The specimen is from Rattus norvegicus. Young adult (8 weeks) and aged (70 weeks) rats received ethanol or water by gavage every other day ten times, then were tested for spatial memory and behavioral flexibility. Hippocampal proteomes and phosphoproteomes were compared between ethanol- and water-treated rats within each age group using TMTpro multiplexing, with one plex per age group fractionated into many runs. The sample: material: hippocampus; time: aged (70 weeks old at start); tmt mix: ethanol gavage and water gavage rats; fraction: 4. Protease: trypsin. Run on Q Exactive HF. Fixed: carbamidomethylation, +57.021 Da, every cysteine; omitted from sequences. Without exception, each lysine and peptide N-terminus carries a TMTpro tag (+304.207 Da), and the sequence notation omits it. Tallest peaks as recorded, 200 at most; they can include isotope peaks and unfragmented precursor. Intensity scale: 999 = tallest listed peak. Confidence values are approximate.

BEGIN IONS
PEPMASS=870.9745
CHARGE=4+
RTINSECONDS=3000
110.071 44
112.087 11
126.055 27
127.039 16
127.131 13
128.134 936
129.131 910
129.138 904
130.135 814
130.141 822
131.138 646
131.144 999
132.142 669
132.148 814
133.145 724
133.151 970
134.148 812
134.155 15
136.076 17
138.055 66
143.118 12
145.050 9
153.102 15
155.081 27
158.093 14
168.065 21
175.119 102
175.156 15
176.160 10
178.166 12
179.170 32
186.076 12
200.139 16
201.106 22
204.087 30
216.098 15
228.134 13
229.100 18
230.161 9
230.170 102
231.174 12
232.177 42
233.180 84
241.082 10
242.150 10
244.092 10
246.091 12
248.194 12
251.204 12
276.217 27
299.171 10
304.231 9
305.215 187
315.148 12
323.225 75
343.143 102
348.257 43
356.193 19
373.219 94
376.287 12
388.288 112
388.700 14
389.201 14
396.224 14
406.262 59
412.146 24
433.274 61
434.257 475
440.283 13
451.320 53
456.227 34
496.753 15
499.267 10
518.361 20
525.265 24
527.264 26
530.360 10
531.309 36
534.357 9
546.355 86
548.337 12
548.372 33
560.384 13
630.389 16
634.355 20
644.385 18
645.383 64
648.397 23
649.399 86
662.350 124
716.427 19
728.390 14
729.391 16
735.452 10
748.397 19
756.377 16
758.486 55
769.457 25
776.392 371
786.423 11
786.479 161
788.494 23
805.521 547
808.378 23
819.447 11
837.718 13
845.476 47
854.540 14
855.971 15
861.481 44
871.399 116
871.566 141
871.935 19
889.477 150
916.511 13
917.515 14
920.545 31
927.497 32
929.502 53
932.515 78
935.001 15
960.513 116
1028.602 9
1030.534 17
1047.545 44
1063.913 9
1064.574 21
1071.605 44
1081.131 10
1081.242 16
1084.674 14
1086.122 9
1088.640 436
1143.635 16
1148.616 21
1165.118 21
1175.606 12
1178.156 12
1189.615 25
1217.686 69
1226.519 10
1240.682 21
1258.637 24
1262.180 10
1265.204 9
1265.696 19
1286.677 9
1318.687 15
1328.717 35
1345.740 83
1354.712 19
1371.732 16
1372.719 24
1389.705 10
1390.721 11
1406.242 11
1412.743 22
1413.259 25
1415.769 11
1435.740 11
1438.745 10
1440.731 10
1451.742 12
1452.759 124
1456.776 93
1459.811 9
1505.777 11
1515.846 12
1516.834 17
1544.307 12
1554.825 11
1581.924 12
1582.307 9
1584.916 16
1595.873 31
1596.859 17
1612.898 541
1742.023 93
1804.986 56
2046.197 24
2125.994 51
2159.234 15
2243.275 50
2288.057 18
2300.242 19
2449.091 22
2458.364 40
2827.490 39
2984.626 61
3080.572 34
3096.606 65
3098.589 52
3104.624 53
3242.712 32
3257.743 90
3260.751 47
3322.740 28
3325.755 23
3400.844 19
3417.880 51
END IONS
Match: EPMNLASQM[Oxidation]NKPGIQEPADKPTR
Confidence in the match: confident
Alternative assignments: none in contention
Modifications: oxidation on M9
Molecular formula: C131[13C]21H253N35[15N]6O46S2
Error: +0.1 ppm
Bonds covered: 18 of 22
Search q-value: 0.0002
Species: Rattus norvegicus
Precursor neutral mass: 3479.869 Da
Annotation: 131.144: tag reporter, 133.151: tag reporter, 128.134: tag reporter, 129.131: tag reporter, 129.138: tag reporter, 130.141: tag reporter, 132.148: tag reporter, 130.135: tag reporter, 134.148: tag reporter, 133.145: tag reporter, 132.142: tag reporter, 131.138: tag reporter, 805.521: y4, 1612.898: y12, 434.257: b1, 1088.640: y7, 776.392: b4, 305.215: intact tag, 889.477: b5, 662.350: b3, 960.513: b6, 175.119: y1, 343.143: int PMN, 373.219: y3, 1345.740: y9, 932.515: a6, 1217.686: y8, 406.262: a1, 1804.986: b11-CH4SO, 861.481: a5, 1071.605: y7-NH3, 1047.545: b7, 531.309: b2, 1328.717: y9-NH3, 456.227: int PMNL, 1595.873: y12-NH3, 920.545: y5, 155.081: int PG, 527.264: int PMNLA, 1258.637: b9-CH4SO, 525.265: int PGIQE, 788.494: y4-NH3, 201.106: int PM-CO, 634.355: a3, 356.193: y3-NH3, 748.397: a4, 716.427: int PADK, 229.100: int PM, 200.139: int NL-CO, 2159.234: y14, 216.098: int SQ, 134.155: tag reporter, 935.001: b11++, 396.224: int PGIQ, 158.093: y1-NH3, 127.131: tag reporter, 228.134: int NL, 1175.606: b8, 1515.846: y11, 548.337: int DK, 246.091: int MN, 112.087: immonium R-NH3, 1554.825: b20++, 299.171: int NLA, 530.360: int KP, 242.150: int IQ